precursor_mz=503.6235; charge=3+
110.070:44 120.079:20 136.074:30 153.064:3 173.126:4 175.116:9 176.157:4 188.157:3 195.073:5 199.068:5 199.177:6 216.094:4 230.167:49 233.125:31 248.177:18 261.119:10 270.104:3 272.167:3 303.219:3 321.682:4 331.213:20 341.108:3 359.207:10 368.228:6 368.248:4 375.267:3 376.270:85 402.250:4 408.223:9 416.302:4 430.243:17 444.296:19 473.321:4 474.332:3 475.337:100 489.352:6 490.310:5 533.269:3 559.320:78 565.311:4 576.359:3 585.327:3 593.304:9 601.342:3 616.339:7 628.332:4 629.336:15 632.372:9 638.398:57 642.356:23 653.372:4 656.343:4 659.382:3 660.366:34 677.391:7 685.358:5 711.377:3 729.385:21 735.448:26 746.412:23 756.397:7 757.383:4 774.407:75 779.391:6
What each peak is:
376.270  y1
475.337  y2
638.398  y3
735.448  y4
368.228  y4²⁺
331.213  b1
444.296  b2
559.320  b3
660.366  b4
774.407  b5
642.356  b4-H2O
756.397  b5-H2O
757.383  b5-NH3
303.219  a1
416.302  a2
632.372  a4
746.412  a5
216.094  int(TN)
233.125  int(PY-CO)
261.119  int(PY)
136.074  imm. Y
230.167  intact tag
Leading candidate: (tmt)-TLDTNPYVK(tmt)
Conf.: secure
Monoisotopic mass: 1507.8652 Da | Mass error: -10.9 ppm | Intensity explained: 70% | Bond coverage: 8 of 8 | Source protein: Mitochondrial inner membrane protease ATP23 homolog (Atp23, Q9CWQ3) | Position in protein: 59-67 | Precursor neutral mass: 1507.849 Da | Residues the ladder does not order: none

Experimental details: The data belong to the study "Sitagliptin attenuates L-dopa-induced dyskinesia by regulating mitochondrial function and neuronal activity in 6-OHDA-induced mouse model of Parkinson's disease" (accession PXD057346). The analysed material came from Mus musculus. Recorded for this sample: run type: fraction series; material: striatum; mixed conditions: vehicle + L-dopa and sitagliptin + L-dopa; fraction: fraction 01. The protease here was trypsin. Precursors were fragmented using HCD; instrument: Orbitrap Exploris 240.